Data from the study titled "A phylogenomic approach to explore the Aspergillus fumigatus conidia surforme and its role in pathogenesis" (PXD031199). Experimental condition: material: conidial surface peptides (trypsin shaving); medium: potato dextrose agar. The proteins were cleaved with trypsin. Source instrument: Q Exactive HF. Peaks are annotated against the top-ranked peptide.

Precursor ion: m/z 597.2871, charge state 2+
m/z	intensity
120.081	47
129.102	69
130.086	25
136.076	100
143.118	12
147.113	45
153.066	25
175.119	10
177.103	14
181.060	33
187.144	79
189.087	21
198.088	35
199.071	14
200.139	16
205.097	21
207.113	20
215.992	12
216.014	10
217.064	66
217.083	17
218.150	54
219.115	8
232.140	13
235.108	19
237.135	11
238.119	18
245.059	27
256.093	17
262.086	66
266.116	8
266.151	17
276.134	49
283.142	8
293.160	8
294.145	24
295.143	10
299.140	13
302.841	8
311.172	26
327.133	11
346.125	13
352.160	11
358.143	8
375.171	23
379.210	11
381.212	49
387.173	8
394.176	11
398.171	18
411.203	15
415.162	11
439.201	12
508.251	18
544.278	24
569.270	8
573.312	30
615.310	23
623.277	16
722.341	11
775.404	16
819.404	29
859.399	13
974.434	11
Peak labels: 147.11 -> y1+ +K; 218.15 -> y2+ +A; 381.21 -> y3+ +Y; 544.28 -> y4+ +Y; 615.31 -> y5+ +A; 819.40 -> y7+ +GF; 262.09 -> b2+ +M[+15.9949]N; 375.17 -> b3+ +L; 129.10 -> y1-H2O+; 130.09 -> y1-NH3+; 200.14 -> y2-H2O+; 198.09 -> b2-CH4SO+; 245.06 -> b2-NH3+; 311.17 -> b3-CH4SO+; 358.14 -> b3-NH3+; 415.16 -> b4-NH3+; 276.13 -> internal GFA; 398.17 -> internal AYY; 120.08 -> immonium F; 136.08 -> immonium Y
Top candidate: M[+15.9949]NLGFAYYAK 0.99
PTMs: oxidation on M1 | Chemical formula: C56H80N12O15S | Monoisotopic mass: 1192.5587 Da | Precursor mass error: +0.8 ppm | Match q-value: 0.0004 | Precursor neutral mass: 1192.560 Da | Order taken from the database: M1-N2, G4-F5